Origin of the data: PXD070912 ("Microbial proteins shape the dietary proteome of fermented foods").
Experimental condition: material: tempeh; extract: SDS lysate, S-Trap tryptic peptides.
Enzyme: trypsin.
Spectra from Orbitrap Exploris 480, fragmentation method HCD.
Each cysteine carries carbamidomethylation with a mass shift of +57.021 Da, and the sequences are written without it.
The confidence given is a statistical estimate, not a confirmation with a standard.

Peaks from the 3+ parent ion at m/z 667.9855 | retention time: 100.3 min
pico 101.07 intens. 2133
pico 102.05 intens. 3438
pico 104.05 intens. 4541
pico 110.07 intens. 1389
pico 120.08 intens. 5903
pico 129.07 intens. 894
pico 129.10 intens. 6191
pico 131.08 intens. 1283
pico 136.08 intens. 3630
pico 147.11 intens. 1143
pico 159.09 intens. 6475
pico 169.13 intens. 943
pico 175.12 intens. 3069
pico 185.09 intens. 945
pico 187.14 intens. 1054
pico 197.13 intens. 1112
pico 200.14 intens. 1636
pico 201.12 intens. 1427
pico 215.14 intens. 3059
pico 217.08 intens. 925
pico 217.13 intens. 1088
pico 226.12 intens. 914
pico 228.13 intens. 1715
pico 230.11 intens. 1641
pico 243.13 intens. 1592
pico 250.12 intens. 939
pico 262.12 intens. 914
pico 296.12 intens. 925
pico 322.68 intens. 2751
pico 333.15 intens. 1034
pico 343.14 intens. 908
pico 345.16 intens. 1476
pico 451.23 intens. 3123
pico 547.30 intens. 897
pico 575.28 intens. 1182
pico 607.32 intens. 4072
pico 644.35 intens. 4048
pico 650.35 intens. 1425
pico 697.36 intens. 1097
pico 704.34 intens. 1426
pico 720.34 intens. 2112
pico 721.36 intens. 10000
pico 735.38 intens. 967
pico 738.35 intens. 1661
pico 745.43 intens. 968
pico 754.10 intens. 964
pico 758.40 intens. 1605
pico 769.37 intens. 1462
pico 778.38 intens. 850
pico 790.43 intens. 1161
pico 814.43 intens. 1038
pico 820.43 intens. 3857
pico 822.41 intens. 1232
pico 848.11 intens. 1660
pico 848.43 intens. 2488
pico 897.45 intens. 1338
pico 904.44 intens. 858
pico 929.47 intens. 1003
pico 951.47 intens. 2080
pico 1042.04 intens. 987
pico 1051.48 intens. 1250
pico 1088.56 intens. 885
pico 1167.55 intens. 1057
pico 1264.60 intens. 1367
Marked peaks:
175.12	y1
451.23	y3
226.12	y3(2+)
607.32	y5
721.36	y6
820.43	y7
951.47	y8
1167.55	y10
1264.60	y11
243.13	b2
575.28	b5
738.35	b6
1051.48	b9
704.34	y6-NH3
720.34	b6-H2O
904.44	b8-H2O
102.05	a1
215.14	a2
185.09	int PS
217.08	int SE
262.12	int FN
333.15	int AFN
345.16	int MVN
104.05	imm. M
120.08	imm. F
136.08	imm. Y
Candidates:
  ELAFNYPSEMVNGVFER | 99%
PTMs: none | Chemical formula: C90H132N22O28S | Calculated mass: 2000.9302 Da | Precursor error: +2.2 ppm | Matched intensity: 51% | Bonds covered: 10 of 16 | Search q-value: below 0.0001 | Neutral mass: 2000.935 Da